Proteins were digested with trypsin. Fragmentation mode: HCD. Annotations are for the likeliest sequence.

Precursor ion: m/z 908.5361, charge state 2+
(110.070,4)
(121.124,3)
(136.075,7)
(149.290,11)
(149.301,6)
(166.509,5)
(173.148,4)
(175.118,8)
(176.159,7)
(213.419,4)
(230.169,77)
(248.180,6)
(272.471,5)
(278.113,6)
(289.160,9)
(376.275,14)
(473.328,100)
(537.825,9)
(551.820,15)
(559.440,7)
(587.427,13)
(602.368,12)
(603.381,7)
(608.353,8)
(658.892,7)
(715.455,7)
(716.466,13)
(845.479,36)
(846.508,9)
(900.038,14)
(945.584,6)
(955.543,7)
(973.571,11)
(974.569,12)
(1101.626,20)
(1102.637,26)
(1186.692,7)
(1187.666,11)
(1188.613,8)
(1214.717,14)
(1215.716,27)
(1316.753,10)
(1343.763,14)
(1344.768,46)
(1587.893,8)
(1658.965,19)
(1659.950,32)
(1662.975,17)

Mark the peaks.
376.275 (y1 +K[TMT6plex]), 473.328 (y2 +P), 602.368 (y3 +E), 715.455 (y4 +L), 587.427 (b1 +[TMT6plex]-K[TMT6plex]), 716.466 (b2 +E), 973.571 (b4 +EQ), 1101.626 (b5 +Q), 1214.717 (b6 +L), 1343.763 (b7 +E), 559.440 (a1), 900.038 (p-NH3++), 230.169 (cleaved tag), 974.569 (b4 iso1), 1102.637 (b5 iso1)

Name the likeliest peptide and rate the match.
[TMT6plex]-K[TMT6plex]EEQQLEPK[TMT6plex]
Est. probability: 90%
Also possible: none found

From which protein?
Stromal membrane-associated protein 1 (Smap1, Q91VZ6, Mus musculus), residues 169 to 177.

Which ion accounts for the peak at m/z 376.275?
Assignment for m/z 376.275: y1, i.e. the last residue (K), charge 1+.